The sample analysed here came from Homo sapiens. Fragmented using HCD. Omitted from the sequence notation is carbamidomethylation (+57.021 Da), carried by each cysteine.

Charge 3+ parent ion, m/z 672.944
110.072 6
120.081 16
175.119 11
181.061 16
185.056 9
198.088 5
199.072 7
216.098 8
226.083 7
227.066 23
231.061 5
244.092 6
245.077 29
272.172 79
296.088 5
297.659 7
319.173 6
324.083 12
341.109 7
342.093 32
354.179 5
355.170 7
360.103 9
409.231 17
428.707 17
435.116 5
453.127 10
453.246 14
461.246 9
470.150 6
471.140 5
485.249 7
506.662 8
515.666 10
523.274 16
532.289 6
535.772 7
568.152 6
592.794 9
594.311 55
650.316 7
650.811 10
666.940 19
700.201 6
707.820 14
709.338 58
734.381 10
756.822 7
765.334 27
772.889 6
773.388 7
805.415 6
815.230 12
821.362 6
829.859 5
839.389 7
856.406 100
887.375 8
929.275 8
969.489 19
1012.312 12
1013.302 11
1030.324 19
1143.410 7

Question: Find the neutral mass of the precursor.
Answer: First m/z − 1.00728, then × 3: 2015.810 Da.

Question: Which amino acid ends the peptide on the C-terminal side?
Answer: Arginine, symbol R.

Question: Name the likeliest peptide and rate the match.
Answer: QDDEDDDNTLFDANHPR (prob. 99%)

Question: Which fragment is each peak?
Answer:
110.07 → imm. H
120.08 → imm. F
175.12 → y1+
216.10 → a2+
226.08 → b2-H2O+
227.07 → b2-NH3+
231.06 → internal DD
244.09 → b2+
245.08 → internal DE
272.17 → y2+
297.66 → y5++
341.11 → b3-H2O+
342.09 → b3-NH3+
355.17 → y6++
360.10 → internal DDE
409.23 → y3+
428.71 → y7++
470.15 → b4-H2O+
471.14 → b4-NH3+
485.25 → y8++
523.27 → y4+
535.77 → y9++
592.79 → y10++
594.31 → y5+
666.94 → precursor-H2O+++
700.20 → b6-H2O+
707.82 → y12++
709.34 → y6+
756.82 → y13-NH3++
765.33 → y13++
815.23 → b7-H2O+
829.86 → y14++
856.41 → y7+
887.38 → y15++
929.28 → b8-H2O+
969.49 → y8+
1030.32 → b9-H2O+
1143.41 → b10-H2O+